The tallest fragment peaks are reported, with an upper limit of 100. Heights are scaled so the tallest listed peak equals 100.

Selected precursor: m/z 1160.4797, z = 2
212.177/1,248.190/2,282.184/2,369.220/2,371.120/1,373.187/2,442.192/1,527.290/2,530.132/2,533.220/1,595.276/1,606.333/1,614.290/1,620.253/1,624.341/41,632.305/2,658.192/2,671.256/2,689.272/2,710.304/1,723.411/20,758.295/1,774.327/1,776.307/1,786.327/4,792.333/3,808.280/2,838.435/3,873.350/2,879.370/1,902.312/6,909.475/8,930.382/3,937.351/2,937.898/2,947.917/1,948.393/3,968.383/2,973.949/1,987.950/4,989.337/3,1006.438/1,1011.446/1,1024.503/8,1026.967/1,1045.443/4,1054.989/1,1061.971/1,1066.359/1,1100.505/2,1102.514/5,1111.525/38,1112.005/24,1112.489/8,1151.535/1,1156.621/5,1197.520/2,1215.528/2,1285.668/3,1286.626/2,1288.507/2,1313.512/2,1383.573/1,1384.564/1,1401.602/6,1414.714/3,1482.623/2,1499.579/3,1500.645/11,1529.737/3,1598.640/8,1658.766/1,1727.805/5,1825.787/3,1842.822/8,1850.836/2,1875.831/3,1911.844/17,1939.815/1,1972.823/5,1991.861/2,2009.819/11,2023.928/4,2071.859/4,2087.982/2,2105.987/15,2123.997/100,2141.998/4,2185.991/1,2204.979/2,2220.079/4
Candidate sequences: {"VLS[+79.9663]DS[+79.9663]EDEEK[+4.0251]DADVPGTSTR[+6.0201]": 0.99}
Modified residues: phosphorylation on S3, phosphorylation on S5, a SILAC label on K10 and a heavy SILAC label on R20 | Chemical formula: C80[13C]6H138[2H]4N24O46P2 | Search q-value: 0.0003
Interpreted peaks: {"y2+": 282.184, "y3+": 369.220, "y5+": 527.290, "y6-H2O+": 606.333, "y6+": 624.341, "y7+": 723.411, "b7-H3PO4+": 808.280, "y8+": 838.435, "y9+": 909.475, "y10+": 1024.503, "y19-H3PO4++": 1061.971, "b9-H3PO4+": 1066.359, "y11+": 1156.621, "y12+": 1285.668, "b11-H3PO4+": 1313.512, "b12-H3PO4+": 1384.564, "y13+": 1414.714, "b13-H3PO4+": 1499.579, "y14+": 1529.737, "b14-H3PO4+": 1598.640, "y15+": 1658.766, "y16-H3PO4+": 1727.805, "y16+": 1825.787, "y17-H3PO4+": 1842.822, "y18-H3PO4+": 2009.819}

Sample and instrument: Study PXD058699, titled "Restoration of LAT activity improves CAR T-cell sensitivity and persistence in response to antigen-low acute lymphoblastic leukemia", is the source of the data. The analysed material came from Homo sapiens. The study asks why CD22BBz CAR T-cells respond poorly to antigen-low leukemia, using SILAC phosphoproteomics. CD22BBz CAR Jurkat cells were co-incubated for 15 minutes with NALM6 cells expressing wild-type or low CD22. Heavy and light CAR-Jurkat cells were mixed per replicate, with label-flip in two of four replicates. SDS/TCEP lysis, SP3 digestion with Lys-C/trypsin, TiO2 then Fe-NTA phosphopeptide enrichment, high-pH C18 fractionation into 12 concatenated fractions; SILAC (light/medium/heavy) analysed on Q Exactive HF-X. Peptides were produced with trypsin as the protease. Mass spectrometer used: Q Exactive HF-X. Fragment peaks have been charge-reduced to 1+ wherever their charge could be determined.